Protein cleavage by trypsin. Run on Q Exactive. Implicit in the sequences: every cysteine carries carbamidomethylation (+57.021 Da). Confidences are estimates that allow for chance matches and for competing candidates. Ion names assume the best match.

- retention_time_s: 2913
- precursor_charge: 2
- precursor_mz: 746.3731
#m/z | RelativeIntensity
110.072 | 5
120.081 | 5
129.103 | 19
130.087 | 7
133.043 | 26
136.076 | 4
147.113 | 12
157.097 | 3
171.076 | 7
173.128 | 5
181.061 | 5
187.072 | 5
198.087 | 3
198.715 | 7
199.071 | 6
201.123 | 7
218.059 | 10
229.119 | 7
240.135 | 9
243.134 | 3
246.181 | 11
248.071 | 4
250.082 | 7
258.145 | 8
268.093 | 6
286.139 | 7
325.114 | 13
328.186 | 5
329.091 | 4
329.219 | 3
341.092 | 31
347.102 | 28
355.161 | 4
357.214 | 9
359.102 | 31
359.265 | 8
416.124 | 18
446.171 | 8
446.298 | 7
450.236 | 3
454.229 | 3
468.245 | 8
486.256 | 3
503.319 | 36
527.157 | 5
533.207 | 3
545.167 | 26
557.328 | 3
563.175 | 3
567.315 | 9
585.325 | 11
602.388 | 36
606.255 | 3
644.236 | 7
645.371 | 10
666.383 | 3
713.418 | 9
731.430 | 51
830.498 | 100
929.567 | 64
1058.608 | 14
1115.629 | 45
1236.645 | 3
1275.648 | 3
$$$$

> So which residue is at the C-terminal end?
K, lysine.

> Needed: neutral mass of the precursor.
First m/z − 1.00728, then × 2: 1490.732 Da.

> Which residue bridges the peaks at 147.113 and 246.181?
The spacing comes out at 99.068. That corresponds to valine (V), residue mass 99.068.

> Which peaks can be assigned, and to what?
147.113: y1, 246.181: y2, 359.265: y3, 446.298: y4, 503.319: y5, 602.388: y6, 731.430: y7, 830.498: y8, 929.567: y9, 1058.608: y10, 1115.629: y11, 563.175: b5, 129.103: y1-18, 130.087: y1-17, 713.418: y7-18, 357.214: y7-18^2+, 199.071: b2-18, 359.102: b3-18, 416.124: b4-18, 545.167: b5-18, 644.236: b6-18, 157.097: internal VG, 173.128: internal SL-28, 187.072: internal GE, 201.123: internal SL, 218.059: internal CG, 229.119: internal EV, 240.135: internal GSL-18, 248.071: internal SC, 258.145: internal GSL, 286.139: internal GEV, 328.186: internal EVV, 329.091: internal CGE-18, 347.102: internal CGE, 446.171: internal CGEV, 133.043: immonium C(cam)

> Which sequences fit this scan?
1. ESCGEVVEVGSLVK (0.99)

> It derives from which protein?
NAD(P)-dependent alcohol dehydrogenase (adh, A0A0B7H1Q9, Treponema phagedenis), residues 60 to 73.

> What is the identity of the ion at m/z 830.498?
The peak at m/z 830.498 is the ion y8, which here means the last 8 residues (VEVGSLVK), charge 1+.

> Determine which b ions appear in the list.
b5.

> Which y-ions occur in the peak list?
y1, y2, y3, y4, y5, y6, y7, y8, y9, y10 and y11.